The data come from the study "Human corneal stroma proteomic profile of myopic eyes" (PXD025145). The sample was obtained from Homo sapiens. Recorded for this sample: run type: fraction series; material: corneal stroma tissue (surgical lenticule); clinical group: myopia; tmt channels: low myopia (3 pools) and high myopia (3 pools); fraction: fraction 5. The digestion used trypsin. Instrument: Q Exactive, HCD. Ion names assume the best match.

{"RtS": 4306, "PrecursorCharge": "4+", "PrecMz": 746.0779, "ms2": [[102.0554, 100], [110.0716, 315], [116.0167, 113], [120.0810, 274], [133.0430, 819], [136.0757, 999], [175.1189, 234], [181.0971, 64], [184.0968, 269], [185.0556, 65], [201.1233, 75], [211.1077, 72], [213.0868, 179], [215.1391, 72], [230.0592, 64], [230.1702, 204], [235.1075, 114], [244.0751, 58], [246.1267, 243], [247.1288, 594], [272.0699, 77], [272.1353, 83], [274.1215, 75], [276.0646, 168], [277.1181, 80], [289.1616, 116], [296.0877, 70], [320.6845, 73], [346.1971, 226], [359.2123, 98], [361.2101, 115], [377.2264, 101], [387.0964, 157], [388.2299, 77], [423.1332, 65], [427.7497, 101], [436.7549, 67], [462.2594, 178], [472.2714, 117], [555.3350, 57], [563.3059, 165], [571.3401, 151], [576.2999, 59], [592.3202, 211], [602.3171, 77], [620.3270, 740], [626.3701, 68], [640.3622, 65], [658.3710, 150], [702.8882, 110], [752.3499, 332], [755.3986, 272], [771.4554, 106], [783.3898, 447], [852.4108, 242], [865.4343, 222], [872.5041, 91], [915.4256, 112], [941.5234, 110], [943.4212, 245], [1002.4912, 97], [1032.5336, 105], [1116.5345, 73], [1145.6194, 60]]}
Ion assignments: y1+ +R (175.1189), y2+ +N (289.1616), y3+ +V (388.2299), y5+ +GF (592.3202), y6+ +C[Carbamidomethyl] (752.3499), y7+ +L (865.4343), y8+ +H (1002.4912), y9+ +N (1116.5345), b1+ +[TMT6plex]-M (361.2101), b2+ +T (462.2594), b3+ +T (563.3059), b4+ +G (620.3270), b5+ +Y (783.3898), b6+ +C[Carbamidomethyl] (943.4212), y2-NH3+ (272.1353), b4-H2O+ (602.3171), a5+ (755.3986), a6+ (915.4256), internal C[Carbamidomethyl]I-CO (246.1267), internal C[Carbamidomethyl]I (274.1215), internal C[Carbamidomethyl]D (276.0646), internal FE (277.1181), internal C[Carbamidomethyl]DF (423.1332), imm. E (102.0554), imm. H (110.0716), imm. F (120.0810), imm. C(cam) (133.0430), imm. Y (136.0757), cleaved tag (230.1702)
Hits:
  [TMT6plex]-MTTGYC[Carbamidomethyl]IEC[Carbamidomethyl]DFEENHLC[Carbamidomethyl]GFVNR (confidence 0.99)
Formula: C123[13C]4H190N33[15N]O41S4
Mass error: +0.3 ppm
Intensity explained: 63%
Bond coverage: 14 of 21
Protein match: MAM domain-containing protein 2 (MAMDC2, Q7Z304)
Location: 162-183
Species: Homo sapiens
Precursor neutral mass: 2980.282 Da
Order taken from the database: I7-E13, G18-F19